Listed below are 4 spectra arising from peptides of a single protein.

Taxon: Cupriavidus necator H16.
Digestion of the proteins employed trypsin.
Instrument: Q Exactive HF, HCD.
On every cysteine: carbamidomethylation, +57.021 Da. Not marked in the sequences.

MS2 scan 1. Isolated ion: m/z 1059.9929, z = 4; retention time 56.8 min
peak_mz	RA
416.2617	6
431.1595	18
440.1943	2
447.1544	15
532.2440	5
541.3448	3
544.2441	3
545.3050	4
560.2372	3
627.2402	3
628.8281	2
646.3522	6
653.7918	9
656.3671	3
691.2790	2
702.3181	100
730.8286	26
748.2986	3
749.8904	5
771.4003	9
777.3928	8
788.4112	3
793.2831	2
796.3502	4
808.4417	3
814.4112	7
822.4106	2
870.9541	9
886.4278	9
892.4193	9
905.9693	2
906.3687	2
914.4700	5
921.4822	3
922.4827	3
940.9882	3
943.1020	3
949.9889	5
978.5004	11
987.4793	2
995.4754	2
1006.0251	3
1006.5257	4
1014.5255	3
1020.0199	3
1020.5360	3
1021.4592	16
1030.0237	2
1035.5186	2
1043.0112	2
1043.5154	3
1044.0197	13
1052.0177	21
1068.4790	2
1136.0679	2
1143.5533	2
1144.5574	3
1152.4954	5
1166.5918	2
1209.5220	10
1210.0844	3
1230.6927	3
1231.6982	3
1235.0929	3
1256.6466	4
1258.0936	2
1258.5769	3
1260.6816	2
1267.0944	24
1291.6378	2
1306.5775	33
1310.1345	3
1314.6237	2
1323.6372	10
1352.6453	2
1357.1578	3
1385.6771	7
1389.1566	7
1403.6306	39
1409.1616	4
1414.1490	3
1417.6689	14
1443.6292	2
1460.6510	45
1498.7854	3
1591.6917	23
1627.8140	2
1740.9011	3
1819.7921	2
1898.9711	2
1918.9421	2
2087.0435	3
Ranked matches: {"LREGSLDDKEIELELSAGMPSM[Oxidation]DIMGPPGMEDMTEQIR": 0.90, "LREGSLDDKEIELELSAGM[Oxidation]PSMDIMGPPGMEDMTEQIR": 0.10}
These differ only in where the modification sits.
Peaks accounted for for the leading candidate: 702.32: y12^2; 1460.65: y13; 1403.63: y12; 1306.58: y11; 730.83: y13^2; 1267.09: b23^2; 1591.69: y14; 1021.46: y8; 447.15: int. PSM[Oxidation]D; 1417.67: b26^2; 1044.02: b19^2; 978.50: b18^2; 1323.64: b24^2; 1209.52: y10; 886.43: b8; 653.79: y11^2; 870.95: b15^2; 892.42: y7; 771.40: b7; 777.39: y6; 814.41: b14^2; 1389.16: b25^2; 646.35: y5; 416.26: y3; 1152.50: y9; 749.89: b13^2; 949.99: b17^2; 914.47: b16^2; 796.35: y14^2; 545.31: y4; 1256.65: b11; 1409.16: b26-NH3^2; 1740.90: b15; 560.24: int. PSM[Oxidation]DI; 940.99: b17-H2O^2; 656.37: b6; 2087.04: b19; 1014.53: b9; 1258.58: b23-NH3^2; 1498.79: b13; 627.24: int. PPGMED; 1627.81: b14; 1258.09: b23-H2O^2; 628.83: b11^2; 691.28: int. PSM[Oxidation]DIM; 1136.07: b21^2; 1443.63: y13-NH3; 1819.79: y16; 1898.97: b17; 1314.62: b24-H2O^2

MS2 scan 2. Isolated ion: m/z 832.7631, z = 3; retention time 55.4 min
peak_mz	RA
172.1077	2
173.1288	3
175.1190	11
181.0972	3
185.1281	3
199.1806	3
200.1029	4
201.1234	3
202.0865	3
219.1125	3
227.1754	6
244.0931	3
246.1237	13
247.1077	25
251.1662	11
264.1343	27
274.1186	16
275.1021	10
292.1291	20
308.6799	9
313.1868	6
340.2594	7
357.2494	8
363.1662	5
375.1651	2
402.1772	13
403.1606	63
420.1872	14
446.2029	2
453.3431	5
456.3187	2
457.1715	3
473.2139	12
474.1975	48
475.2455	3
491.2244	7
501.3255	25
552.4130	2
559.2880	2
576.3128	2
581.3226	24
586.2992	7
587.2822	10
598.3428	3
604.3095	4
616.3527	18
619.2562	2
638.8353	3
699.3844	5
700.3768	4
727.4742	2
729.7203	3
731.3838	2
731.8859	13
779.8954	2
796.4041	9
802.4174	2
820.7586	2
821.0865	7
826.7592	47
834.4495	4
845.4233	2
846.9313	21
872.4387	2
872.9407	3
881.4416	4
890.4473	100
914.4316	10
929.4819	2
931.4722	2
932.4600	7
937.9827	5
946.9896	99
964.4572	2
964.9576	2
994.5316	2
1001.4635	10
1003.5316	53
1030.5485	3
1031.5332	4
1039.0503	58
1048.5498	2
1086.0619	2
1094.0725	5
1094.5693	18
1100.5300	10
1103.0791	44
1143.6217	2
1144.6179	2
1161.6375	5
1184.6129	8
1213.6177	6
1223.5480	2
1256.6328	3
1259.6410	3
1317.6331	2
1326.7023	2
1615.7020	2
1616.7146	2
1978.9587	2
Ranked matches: {"QYQALLSTESVDLVFADDGIRR": 0.99}
Peaks accounted for: 890.45: y16^2; 946.99: y17^2; 403.16: b3-NH3; 1039.05: y19^2; 1003.53: y18^2; 474.20: b4-NH3; 826.76: p-H2O^3; 1103.08: y20^2; 264.13: a2; 501.33: y4; 581.32: y10^2; 846.93: y15^2; 292.13: b2; 616.35: y5; 1094.57: y20-NH3^2; 274.12: b2-H2O; 420.19: b3; 402.18: b3-H2O; 731.89: y13^2; 473.21: b4-H2O; 175.12: y1; 251.17: y4^2; 587.28: b5-NH3; 275.10: b2-NH3; 308.68: y5^2; 796.40: y14^2; 1184.61: y21^2; 491.22: b4; 932.46: y8-NH3; 586.30: b5-H2O; 227.18: int. LL; 313.19: int. QAL; 937.98: y17-H2O^2; 1161.64: y10; 1094.07: y20-H2O^2; 699.38: b6-H2O; 363.17: int. YQA; 881.44: y16-H2O^2; 1031.53: y9-NH3; 604.31: b5; 200.10: int. QA; 199.18: int. LL-CO; 1030.55: y9-H2O; 638.84: y11^2; 598.34: y5-H2O; 219.11: int. FA; 173.13: int. LS-CO; 1259.64: y11-NH3; 201.12: int. LS; 475.25: y8^2; 185.13: int. AL; 1144.62: y10-NH3; 1317.63: b12-H2O; 931.47: y8-H2O; 802.42: y7; 994.53: y18-H2O^2; 1048.55: y9; 731.38: y6; 576.31: a5; 1143.62: y10-H2O; 172.11: int. QA-CO

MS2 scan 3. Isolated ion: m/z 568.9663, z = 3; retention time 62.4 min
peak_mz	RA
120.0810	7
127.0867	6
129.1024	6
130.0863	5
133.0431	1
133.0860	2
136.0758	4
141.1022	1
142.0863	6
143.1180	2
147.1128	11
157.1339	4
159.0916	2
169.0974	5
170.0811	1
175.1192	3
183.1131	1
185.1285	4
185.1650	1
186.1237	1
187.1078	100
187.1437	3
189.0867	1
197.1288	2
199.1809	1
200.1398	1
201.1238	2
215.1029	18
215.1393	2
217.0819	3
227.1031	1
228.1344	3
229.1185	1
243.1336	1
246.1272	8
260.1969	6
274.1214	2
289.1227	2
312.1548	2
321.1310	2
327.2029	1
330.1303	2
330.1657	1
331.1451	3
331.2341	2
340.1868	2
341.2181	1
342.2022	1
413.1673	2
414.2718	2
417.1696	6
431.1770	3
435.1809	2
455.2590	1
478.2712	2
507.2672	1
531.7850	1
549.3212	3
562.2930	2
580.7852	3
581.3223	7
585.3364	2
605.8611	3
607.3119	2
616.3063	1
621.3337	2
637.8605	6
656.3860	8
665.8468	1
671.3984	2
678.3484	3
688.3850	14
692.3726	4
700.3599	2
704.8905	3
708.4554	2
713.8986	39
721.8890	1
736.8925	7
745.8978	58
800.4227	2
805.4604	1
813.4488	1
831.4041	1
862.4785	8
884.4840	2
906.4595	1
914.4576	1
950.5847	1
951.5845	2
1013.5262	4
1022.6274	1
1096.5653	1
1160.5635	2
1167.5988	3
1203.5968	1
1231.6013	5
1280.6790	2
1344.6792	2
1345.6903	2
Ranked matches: {"DVDTIVRDLAEM[Oxidation]AIK": 0.99}
Peaks accounted for: 187.11: a2; 745.90: y13^2; 713.90: y13-CH4SO^2; 215.10: b2; 688.39: y12^2; 147.11: y1; 656.39: y12-CH4SO^2; 736.89: y13-H2O^2; 581.32: y10^2; 129.10: y1-H2O; 637.86: y11^2; 260.20: y2; 130.09: y1-NH3; 157.13: int. LA-CO; 185.13: int. LA; 549.32: y10-CH4SO^2; 605.86: y11-CH4SO^2; 187.14: int. TI-CO; 217.08: int. DT; 431.18: b4; 678.35: y6; 331.23: y3; 330.13: b3; 607.31: y5; 478.27: y4; 312.15: int. DTI-H2O; 201.12: int. DL-CO; 197.13: int. TI-H2O; 215.14: int. TI; 414.27: y4-CH4SO; 413.17: b4-H2O; 914.46: b8; 531.79: y9^2; 189.09: int. DT-CO; 330.17: int. DTI; 906.46: y8; 229.12: int. DL

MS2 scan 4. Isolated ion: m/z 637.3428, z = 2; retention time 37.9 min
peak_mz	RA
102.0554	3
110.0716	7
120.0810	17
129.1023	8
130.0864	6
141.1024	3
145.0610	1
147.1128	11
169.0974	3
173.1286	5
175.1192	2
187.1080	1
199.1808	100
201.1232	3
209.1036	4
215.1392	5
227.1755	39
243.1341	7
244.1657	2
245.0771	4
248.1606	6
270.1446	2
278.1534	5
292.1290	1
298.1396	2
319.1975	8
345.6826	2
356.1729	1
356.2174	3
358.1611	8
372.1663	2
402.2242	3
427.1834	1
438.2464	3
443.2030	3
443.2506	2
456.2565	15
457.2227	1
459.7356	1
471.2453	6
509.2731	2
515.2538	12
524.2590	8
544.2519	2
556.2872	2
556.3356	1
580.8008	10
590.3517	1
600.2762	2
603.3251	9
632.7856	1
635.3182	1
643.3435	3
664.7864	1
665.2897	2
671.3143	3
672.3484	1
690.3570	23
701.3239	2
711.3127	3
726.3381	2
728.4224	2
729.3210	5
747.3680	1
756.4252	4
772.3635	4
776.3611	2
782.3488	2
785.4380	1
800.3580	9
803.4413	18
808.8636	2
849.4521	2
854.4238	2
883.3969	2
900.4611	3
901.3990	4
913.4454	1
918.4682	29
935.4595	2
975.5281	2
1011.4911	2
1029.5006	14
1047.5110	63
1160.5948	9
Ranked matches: {"LLEDLSFHATK": 0.99}
Peaks accounted for: 199.18: a2; 1047.51: y9; 227.18: b2; 918.47: y8; 690.36: y6; 803.44: y7; 120.08: imm. F; 456.26: y4; 1029.50: y9-H2O; 515.25: y9-H2O^2; 147.11: y1; 580.80: y10^2; 603.33: y5; 1160.59: y10; 129.10: y1-H2O; 319.20: y3; 524.26: y9^2; 358.16: int. LED; 110.07: imm. H; 243.13: int. LE; 248.16: y2; 471.25: b4; 130.09: y1-NH3; 173.13: int. LS-CO; 215.14: int. LE-CO; 245.08: int. ED; 209.10: int. HA; 102.06: imm. E; 356.22: b3; 443.20: int. SFHA; 438.25: y4-H2O; 900.46: y8-H2O; 402.22: y7^2; 201.12: int. LS; 372.17: int. SFH; 443.25: a4; 345.68: y6^2; 785.44: y7-H2O; 672.35: y6-H2O; 459.74: y8^2; 356.17: int. FHA; 457.22: int. FHAT
Another precursor seems to contribute: KGDAITGIPAETDDSVTFHAGTTLK (4+, m/z 637.08): 590.35: y6; 643.34: b7; 756.43: b8; 975.53: y9

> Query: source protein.
ATP-dependent protease ATPase subunit HslU (hslU, Q0KF69).

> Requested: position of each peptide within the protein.
DVDTIVRDLAEMAIK (96-110), LREGSLDDKEIELELSAGMPSMDIMGPPGMEDMTEQIR (163-200), QYQALLSTESVDLVFADDGIRR (354-375), LLEDLSFHATK (402-412).

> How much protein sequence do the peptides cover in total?
covered=86; length=443 residues; coverage=19%